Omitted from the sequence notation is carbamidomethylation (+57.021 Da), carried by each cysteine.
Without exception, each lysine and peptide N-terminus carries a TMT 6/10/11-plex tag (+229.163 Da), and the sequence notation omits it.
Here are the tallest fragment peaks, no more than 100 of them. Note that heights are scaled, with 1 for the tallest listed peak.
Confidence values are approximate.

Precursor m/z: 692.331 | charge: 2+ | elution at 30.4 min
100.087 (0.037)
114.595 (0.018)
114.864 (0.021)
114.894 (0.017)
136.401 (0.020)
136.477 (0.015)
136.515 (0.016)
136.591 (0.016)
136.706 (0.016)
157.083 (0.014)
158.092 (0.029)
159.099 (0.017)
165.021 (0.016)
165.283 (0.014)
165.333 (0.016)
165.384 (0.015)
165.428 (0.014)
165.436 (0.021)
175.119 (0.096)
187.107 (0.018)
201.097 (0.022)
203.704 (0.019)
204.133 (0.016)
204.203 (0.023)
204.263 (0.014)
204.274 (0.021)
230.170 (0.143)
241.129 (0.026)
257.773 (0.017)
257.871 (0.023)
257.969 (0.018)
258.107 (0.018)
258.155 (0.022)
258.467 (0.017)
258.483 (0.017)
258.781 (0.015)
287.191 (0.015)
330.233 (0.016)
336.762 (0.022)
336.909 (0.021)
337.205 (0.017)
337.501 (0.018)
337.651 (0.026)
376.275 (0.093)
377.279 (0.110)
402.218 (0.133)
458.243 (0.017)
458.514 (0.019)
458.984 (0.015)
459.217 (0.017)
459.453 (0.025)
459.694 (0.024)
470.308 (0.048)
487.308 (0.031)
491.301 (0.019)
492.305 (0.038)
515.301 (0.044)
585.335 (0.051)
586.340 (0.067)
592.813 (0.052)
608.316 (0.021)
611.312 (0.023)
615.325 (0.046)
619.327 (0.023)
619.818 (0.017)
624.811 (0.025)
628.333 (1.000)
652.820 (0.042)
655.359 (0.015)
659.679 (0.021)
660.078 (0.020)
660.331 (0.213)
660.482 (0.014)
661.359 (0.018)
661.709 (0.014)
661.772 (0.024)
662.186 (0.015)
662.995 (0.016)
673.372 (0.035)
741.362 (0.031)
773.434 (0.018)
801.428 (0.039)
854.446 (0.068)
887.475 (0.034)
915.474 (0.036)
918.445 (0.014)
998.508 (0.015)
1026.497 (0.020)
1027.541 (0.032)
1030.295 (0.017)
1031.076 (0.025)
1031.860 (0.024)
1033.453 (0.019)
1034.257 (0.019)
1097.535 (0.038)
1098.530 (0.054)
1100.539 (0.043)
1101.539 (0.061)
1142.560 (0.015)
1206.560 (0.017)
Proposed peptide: GDIASQNM[Oxidation]M[Oxidation]R
ID confidence: very likely, 90%
Other contenders: none
PTMs: oxidation on M8 and oxidation on M9 | Chemical formula: C51[13C]4H95N16[15N]O20S2 | Calculated mass: 1382.6485 Da | Matched intensity: 25% | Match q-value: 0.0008 | Protein match: Collagen alpha-1(XII) chain (Col12a1, Q60847) | Organism: Mus musculus | Precursor neutral mass: 1382.647 Da | Residues whose order the peaks leave open: none
Assigned peaks: 158.09 y1-NH3 | 175.12 y1 | 230.17 intact tag | 258.16 y2-CH4SO | 287.19 b1 | 402.22 b2 | 487.31 a3 | 515.30 b3 | 586.34 b4 | 655.36 b5-H2O | 660.33 parent-CH4SO^2 | 673.37 b5 | 773.43 a6 | 801.43 b6 | 887.48 a7 | 915.47 b7 | 918.45 y8-CH4SO | 998.51 b8-CH4SO

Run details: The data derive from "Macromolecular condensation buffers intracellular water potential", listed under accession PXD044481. The biological material was derived from Mus musculus. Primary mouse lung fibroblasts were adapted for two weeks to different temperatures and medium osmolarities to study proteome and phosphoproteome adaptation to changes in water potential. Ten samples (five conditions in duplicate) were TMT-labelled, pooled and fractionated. Recorded for this sample: material: primary lung fibroblasts; tmt channels: control, hypoosmotic, hyperosmotic, low temperature, high temperature (duplicates) mixed in one run. Digest: trypsin. The mass spectrometer used was Q Exactive, with HCD as the fragmentation method.